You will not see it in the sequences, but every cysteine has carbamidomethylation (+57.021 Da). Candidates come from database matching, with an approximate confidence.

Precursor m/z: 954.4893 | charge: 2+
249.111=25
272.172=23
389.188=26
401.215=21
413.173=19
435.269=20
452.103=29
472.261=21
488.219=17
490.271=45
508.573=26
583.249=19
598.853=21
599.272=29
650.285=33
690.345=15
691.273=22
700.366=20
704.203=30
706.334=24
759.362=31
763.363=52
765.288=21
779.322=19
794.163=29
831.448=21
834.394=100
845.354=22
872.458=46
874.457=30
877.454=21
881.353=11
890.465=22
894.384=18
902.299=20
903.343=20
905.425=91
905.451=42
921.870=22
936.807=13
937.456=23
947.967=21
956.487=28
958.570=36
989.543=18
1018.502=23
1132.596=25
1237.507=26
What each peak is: y2 +PR = 272.172, y5 +M(ox)CA = 650.285, y6 +L = 763.363, y7 +A = 834.394, y8 +A = 905.425, y9 +L = 1018.502, b5 = 490.271, b7 +TD = 706.334, b9 +AI = 890.465, b4-18 = 401.215, b5-18 = 472.261, b8-18 = 759.362, b9-18 = 872.458
First choice: ATVFATDAILAALM(ox)CAPR (0.90)
Modifications: oxidation on M14
Theoretical neutral mass: 1906.9645 Da
Measured neutral mass: 1906.964 Da
Residues whose order the peaks leave open: A1-A5, T6-D7, A8-I9, M14-A16, P17-R18

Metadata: The origin of the sample is Arabidopsis thaliana. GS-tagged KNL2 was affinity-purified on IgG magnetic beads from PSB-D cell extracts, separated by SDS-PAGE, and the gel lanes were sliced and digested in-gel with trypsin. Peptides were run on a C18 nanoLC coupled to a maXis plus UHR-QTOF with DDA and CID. The digesting enzyme was trypsin. Instrument = maXis.